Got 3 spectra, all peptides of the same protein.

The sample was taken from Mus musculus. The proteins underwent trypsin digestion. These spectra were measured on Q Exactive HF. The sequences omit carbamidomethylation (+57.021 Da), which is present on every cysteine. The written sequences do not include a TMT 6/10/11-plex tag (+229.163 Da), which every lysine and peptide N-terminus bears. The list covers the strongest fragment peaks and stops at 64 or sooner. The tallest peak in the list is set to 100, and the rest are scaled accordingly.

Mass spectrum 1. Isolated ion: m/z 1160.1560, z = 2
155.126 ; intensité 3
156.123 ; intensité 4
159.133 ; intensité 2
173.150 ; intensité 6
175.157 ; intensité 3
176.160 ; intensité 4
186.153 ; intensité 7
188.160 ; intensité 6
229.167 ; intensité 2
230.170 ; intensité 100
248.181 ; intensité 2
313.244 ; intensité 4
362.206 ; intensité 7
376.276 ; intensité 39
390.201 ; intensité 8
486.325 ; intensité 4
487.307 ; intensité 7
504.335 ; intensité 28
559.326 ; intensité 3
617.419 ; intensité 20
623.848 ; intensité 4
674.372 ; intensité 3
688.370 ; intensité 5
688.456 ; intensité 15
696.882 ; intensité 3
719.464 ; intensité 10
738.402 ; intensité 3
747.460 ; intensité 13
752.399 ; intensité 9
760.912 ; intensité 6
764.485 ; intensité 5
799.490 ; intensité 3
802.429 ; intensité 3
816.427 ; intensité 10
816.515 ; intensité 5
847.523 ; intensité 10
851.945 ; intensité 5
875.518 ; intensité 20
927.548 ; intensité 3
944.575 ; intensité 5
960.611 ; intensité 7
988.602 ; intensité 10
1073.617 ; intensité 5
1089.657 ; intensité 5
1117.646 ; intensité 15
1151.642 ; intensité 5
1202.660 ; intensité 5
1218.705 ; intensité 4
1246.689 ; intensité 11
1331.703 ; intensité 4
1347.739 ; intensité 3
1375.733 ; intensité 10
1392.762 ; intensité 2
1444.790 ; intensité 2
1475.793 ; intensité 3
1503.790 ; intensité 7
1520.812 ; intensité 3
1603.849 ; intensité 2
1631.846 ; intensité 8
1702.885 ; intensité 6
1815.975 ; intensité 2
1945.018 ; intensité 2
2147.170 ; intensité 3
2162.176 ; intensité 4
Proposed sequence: CKQLEEEQQALQK, probability 99%
Peak labels: 230.17 [intact tag] | 362.21 [a1] | 376.28 [y1] | 390.20 [b1] | 486.33 [y2-H2O] | 487.31 [y2-NH3] | 504.34 [y2] | 617.42 [y3] | 623.85 [b6²⁺] | 688.37 [b7²⁺] | 688.46 [y4] | 719.46 [a2] | 747.46 [b2] | 752.40 [b8²⁺] | 799.49 [y5-NH3] | 816.43 [b9²⁺] | 816.52 [y5] | 847.52 [a3] | 851.95 [b10²⁺] | 875.52 [b3] | 927.55 [y6-NH3] | 944.58 [y6] | 960.61 [a4] | 988.60 [b4] | 1073.62 [y7] | 1089.66 [a5] | 1117.65 [b5] | 1151.64 [precursor-NH3²⁺] | 1202.66 [y8] | 1246.69 [b6] | 1331.70 [y9] | 1347.74 [a7] | 1375.73 [b7] | 1444.79 [y10] | 1475.79 [a8] | 1503.79 [b8] | 1603.85 [a9] | 1631.85 [b9] | 1702.89 [b10] | 1815.98 [b11]

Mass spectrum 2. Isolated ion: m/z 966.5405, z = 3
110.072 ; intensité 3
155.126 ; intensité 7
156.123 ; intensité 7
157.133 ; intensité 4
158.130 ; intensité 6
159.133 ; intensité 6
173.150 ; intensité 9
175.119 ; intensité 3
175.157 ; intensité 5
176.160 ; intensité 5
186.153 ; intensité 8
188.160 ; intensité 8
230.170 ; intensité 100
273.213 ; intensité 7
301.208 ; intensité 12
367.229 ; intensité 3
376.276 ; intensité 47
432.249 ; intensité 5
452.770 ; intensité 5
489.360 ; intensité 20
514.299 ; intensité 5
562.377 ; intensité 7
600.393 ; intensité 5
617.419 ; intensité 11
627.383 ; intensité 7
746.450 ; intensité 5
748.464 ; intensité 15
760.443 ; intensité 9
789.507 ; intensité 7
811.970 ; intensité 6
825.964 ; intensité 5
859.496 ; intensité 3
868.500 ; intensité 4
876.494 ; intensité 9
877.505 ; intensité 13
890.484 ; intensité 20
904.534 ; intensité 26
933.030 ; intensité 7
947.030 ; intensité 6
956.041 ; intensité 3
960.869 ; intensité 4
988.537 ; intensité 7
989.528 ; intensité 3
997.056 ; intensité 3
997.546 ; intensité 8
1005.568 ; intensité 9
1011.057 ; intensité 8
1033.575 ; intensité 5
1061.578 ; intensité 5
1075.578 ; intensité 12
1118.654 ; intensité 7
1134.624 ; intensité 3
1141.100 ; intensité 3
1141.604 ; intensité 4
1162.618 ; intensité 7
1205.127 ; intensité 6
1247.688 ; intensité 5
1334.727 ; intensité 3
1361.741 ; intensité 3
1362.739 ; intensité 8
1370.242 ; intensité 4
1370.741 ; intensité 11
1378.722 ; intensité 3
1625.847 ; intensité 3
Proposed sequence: AMKDEEKMELQEMQLK, probability 99%
Peak labels: 230.17 [intact tag] | 273.21 [a1] | 301.21 [b1] | 376.28 [y1] | 432.25 [b2] | 452.77 [b4²⁺] | 489.36 [y2] | 600.39 [y3-NH3] | 617.42 [y3] | 748.46 [y4] | 760.44 [b7²⁺] | 789.51 [b3] | 825.96 [b8²⁺] | 859.50 [y5-H2O] | 868.50 [y10²⁺] | 877.51 [y5] | 890.48 [b9²⁺] | 904.53 [b4] | 947.03 [b10²⁺] | 960.87 [precursor-NH3³⁺] | 988.54 [y6-NH3] | 997.55 [y12²⁺] | 1005.57 [y6] | 1011.06 [b11²⁺] | 1033.58 [b5] | 1075.58 [b12²⁺] | 1118.65 [y7] | 1134.62 [a6] | 1141.10 [b13²⁺] | 1141.60 [b13²⁺ M+1] | 1162.62 [b6] | 1205.13 [b14²⁺] | 1247.69 [y8] | 1378.72 [y9]

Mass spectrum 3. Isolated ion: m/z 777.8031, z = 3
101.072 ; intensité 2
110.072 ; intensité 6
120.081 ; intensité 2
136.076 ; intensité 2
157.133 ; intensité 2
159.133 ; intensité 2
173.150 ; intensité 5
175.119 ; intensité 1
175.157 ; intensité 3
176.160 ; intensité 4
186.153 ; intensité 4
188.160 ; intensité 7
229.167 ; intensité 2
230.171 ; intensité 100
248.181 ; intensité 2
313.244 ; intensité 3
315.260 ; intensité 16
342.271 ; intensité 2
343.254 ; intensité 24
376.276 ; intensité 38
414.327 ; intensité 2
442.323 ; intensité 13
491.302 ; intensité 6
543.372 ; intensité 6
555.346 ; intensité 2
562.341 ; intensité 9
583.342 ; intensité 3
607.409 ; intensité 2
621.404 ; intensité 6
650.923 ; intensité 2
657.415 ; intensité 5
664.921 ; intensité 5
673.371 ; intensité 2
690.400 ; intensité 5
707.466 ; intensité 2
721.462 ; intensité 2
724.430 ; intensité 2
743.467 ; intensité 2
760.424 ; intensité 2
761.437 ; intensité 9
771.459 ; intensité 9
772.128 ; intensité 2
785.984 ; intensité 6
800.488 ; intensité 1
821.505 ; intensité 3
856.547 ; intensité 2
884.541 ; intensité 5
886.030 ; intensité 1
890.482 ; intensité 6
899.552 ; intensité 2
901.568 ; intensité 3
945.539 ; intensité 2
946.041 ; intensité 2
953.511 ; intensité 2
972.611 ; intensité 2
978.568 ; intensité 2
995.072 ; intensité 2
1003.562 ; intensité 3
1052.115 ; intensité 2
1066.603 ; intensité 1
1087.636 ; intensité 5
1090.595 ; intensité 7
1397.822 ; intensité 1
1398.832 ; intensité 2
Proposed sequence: IVTNNLKSLEAQADK, probability 99%
Peak labels: 101.07 [imm. Q] | 230.17 [intact tag] | 315.26 [a1] | 343.25 [b1] | 376.28 [y1] | 414.33 [a2] | 442.32 [b2] | 491.30 [y2] | 543.37 [b3] | 562.34 [y3] | 621.40 [b7²⁺] | 657.42 [b4] | 664.92 [b8²⁺] | 673.37 [y4-NH3] | 690.40 [y4] | 721.46 [b9²⁺] | 724.43 [y9²⁺] | 743.47 [a5] | 761.44 [y5] | 771.46 [b5] | 772.13 [precursor-NH3³⁺] | 785.98 [b10²⁺] | 821.51 [b11²⁺] | 856.55 [a6] | 884.54 [b6] | 890.48 [y6] | 945.54 [y13²⁺] | 946.04 [y13²⁺ M+1] | 978.57 [b14²⁺] | 995.07 [y14²⁺] | 1003.56 [y7] | 1090.60 [y8]

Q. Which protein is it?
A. Tropomyosin beta chain (Tpm2, P58774).

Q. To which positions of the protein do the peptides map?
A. CKQLEEEQQALQK (36-48), AMKDEEKMELQEMQLK (134-149), IVTNNLKSLEAQADK (199-213).

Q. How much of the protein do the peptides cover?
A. 44 of 284 residues (15%).